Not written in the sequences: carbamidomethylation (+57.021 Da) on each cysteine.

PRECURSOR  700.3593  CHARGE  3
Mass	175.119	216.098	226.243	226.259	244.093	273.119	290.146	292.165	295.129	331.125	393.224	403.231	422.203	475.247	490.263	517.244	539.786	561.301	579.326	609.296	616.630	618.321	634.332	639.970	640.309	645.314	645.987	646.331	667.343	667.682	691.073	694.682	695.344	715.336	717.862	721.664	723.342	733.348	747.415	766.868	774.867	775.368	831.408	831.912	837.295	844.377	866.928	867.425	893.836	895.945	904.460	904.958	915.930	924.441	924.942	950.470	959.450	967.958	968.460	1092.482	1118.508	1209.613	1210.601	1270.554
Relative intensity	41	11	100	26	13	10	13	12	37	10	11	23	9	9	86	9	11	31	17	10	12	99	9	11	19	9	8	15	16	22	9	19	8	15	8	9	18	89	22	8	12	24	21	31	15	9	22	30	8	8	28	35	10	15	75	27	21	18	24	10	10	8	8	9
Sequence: YKEDIQLMKNLNTDAFR
Assignment confidence: very strong
Also possible: n/a
PTMs: none
Elemental formula: C92H147N25O29S
Monoisotopic mass: 2098.0517 Da
Backbone bonds with an ion: 8 of 16
Measured neutral mass: 2098.056 Da
Peak annotations: y1 175.12 | b2 292.17 | y3 393.22 | y9²⁺ 539.79 | y5 609.30 | parent-NH3³⁺ 694.68 | y6 723.34 | y15-NH3²⁺ 895.95 | y15²⁺ 904.46 | y15²⁺ isotope 904.96 | y8 950.47 | y10 1209.61

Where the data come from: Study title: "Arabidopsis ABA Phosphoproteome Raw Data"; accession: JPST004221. The sample was sourced from Arabidopsis thaliana. Enzyme: trypsin. Note that the data were acquired on Q Exactive with HCD fragmentation.